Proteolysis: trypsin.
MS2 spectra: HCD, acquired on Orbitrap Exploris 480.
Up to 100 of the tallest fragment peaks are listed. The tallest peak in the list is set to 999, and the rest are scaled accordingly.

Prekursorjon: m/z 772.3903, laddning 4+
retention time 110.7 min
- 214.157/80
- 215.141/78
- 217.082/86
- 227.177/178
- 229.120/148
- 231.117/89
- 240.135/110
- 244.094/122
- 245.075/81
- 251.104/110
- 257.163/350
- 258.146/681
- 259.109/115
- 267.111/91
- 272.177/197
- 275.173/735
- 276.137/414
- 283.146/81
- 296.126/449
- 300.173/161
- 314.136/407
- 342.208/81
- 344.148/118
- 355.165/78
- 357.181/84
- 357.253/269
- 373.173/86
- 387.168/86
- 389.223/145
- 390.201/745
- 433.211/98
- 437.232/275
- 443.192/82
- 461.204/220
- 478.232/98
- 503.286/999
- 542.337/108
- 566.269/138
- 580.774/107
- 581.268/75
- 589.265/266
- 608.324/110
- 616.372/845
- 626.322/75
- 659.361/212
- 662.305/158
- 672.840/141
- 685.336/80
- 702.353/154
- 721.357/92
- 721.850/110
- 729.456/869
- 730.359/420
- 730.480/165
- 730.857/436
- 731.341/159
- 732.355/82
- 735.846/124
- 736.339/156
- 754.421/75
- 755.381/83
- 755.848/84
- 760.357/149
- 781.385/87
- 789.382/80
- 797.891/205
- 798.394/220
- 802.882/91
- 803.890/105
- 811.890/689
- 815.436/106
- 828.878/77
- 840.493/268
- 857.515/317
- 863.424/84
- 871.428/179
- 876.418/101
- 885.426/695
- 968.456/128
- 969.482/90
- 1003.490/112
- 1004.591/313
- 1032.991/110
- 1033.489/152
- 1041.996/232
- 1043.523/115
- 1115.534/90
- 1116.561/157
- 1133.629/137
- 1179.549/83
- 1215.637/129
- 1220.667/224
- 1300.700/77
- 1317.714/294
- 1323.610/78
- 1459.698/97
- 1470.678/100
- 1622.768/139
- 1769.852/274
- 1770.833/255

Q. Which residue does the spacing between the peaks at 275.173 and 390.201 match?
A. The interval measures 115.028 and matches aspartate (D), residue mass 115.027.

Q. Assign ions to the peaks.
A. 275.173: y2 +QK, 390.201: y3 +D, 503.286: y4 +L, 616.372: y5 +I, 729.456: y6 +L, 857.515: y7 +Q, 1004.591: y8 +F, 1133.629: y9 +E, 1220.667: y10 +S, 1317.714: y11 +P, 659.361: y11++, 300.173: b2 +LW, 437.232: b3 +H, 566.269: b4 +E, 760.357: b6 +GH, 1003.490: b8 +KD, 1116.561: b9 +I, 1215.637: b10 +V, 608.324: b10++, 672.840: b11++ +E, 1459.698: b12 +D, 730.359: b12++, 1622.768: b13 +Y, 811.890: b13++, 1769.852: b14 +F, 885.426: b14++, 1041.996: b17++ +PSE, 1115.534: b18++ +F, 1179.549: b19++ +Q, 257.163: y2-H2O, 258.146: y2-NH3, 373.173: y3-NH3, 840.493: y7-NH3, 1300.700: y11-NH3, 863.424: y14-NH3++, 871.428: b7-NH3, 721.357: b12-H2O++, 721.850: b12-NH3++, 802.882: b13-H2O++, 876.418: b14-H2O++, 968.456: b16-H2O++, 1032.991: b17-H2O++, 1033.489: b17-NH3++, 272.177: a2, 217.082: int(SE), 227.177: int(LI), 229.120: int(DI), 244.094: int(DQ), 267.111: int(HE), 276.137: int(FQ), 296.126: int(PSE-H2O), 314.136: int(PSE), 342.208: int(IVE), 344.148: int(VED), 357.181: int(LDQ), 389.223: int(FQL), 461.204: int(FPSE), 589.265: int(PSEFQ), 702.353: int(PSEFQL), 730.857: b12++ isotope

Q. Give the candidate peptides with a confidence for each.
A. LWHEGHKDIVEDYFPSEFQLILDQK
Match probability: 99%
Next best: nothing close

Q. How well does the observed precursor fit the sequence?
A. Calculated m/z 772.3869 implies an error of +4.4 ppm.

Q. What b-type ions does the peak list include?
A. b2, b3, b4, b6, b8, b9, b10, b11, b12, b13, b14, b17, b18 and b19.

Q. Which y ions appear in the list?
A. y2, y3, y4, y5, y6, y7, y8, y9, y10 and y11.